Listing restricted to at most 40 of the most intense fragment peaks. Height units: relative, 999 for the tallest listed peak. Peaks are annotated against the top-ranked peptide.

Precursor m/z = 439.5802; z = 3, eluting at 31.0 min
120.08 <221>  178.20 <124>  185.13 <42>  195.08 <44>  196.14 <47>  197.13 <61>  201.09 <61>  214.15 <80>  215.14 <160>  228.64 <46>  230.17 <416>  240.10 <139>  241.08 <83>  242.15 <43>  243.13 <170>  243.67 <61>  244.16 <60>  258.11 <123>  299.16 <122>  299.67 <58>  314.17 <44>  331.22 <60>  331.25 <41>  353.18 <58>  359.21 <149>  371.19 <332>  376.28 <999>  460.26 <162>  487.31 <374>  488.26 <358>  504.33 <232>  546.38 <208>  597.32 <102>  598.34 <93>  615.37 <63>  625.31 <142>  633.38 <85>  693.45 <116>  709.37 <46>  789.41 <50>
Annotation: y1 376.28 | y2 504.33 | y3 633.38 | b2 243.13 | b3 371.19 | y2-NH3 487.31 | y2-NH3 2+ 244.16 | y3-H2O 615.37 | b3-H2O 353.18 | a2 215.14 | int. IA 185.13 | int. AE 201.09 | int. QI-CO 214.15 | int. EQ-H2O 240.10 | int. QI 242.15 | int. EQ 258.11 | int. IAE 314.17 | tag ion 230.17
First choice: LEQIAEEQK(+229.16) (almost certain)
Monoisotopic mass: 1315.7186 Da
Error: +0.1 ppm
Bonds covered: 5 of 8
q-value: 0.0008
Species: Mus musculus

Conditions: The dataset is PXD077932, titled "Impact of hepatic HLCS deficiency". Sample source (organism): Mus musculus. Sample conditions: run type: fraction series; material: liver; genotype: Hlcs floxed; time: 24 h fasted; tmt mix: eGFP-injected control and iCre-injected Hlcs liver knockout; fraction: 15. Digestion of the proteins employed trypsin. Spectra from Orbitrap Fusion Lumos, fragmentation method HCD.